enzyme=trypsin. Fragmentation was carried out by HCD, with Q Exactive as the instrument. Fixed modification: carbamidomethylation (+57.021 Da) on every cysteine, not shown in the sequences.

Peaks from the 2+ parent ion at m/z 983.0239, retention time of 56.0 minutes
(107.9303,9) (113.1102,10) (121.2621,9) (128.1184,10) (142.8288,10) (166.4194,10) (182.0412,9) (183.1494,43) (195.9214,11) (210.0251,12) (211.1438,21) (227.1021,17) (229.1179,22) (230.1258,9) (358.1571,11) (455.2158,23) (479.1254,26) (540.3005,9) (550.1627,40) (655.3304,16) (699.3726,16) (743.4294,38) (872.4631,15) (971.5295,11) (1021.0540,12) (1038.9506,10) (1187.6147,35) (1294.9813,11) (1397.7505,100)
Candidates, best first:
* LDEPIPLSEVEPASEIVK (prob. 0.65)
* LDEPIPISEVEPASEIVK (prob. 0.25)
Mass alone cannot separate the I and L versions.
Neutral mass: 1964.033 Da
Identified fragments (top candidate):
y(13) 1397.7505
PI-CO internal 183.1494
y(7) 743.4294
y(11) 1187.6147
b(4) 455.2158
b(2) 229.1179
PI internal 211.1438
EP internal 227.1021
PLSEVE internal 655.3304
y(13) 2+ 699.3726
y(8) 872.4631
b(3) 358.1571
y(9) 971.5295